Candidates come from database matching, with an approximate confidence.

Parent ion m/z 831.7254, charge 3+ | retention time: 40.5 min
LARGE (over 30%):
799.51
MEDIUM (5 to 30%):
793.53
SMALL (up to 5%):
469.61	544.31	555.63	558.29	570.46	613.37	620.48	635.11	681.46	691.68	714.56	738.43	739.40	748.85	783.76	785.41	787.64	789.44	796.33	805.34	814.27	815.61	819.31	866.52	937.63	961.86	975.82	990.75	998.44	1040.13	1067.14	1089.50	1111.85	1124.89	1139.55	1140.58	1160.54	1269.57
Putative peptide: [+229.1629]-QSLSS[+79.9663]ADNLESDAQGHQVAAR (0.45) or [+229.1629]-QSLS[+79.9663]SADNLESDAQGHQVAAR (0.45) or [+229.1629]-QS[+79.9663]LSSADNLESDAQGHQVAAR (0.10)
From protein: Brefeldin A-inhibited guanine nucleotide-exchange protein 2 (ARFGEF2, Q9Y6D5); Precursor neutral mass: 2492.154 Da
Matched peaks, taking the likeliest candidate: 544.31 = y5 | 738.43 = y7 | 866.52 = y8 | 1139.55 = y11 | 570.46 = y11++ | 748.85 = y14++ | 558.29 = b3 | 785.41 = b6-H3PO4 | 805.34 = b13-H2O++ | 1040.13 = b18-H3PO4++ | 799.51 = precursor-H3PO4+++

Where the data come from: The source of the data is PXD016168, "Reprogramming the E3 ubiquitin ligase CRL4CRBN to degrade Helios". The sample derives from Homo sapiens. Recorded for this sample: run type: fraction series; strain: Jurkat; material: cells; health: T-cell acute lymphoblastic leukemia cell line; time: 4 hours; tmt channels: vehicle (DMSO) x3, ALV1 1 µM, ALV2 1 µM; fraction: 9. Enzymatic digestion was performed using trypsin. Run on Orbitrap Fusion Lumos, fragmented with CID. Fragments were measured at unit resolution, so match them within 0.5 m/z.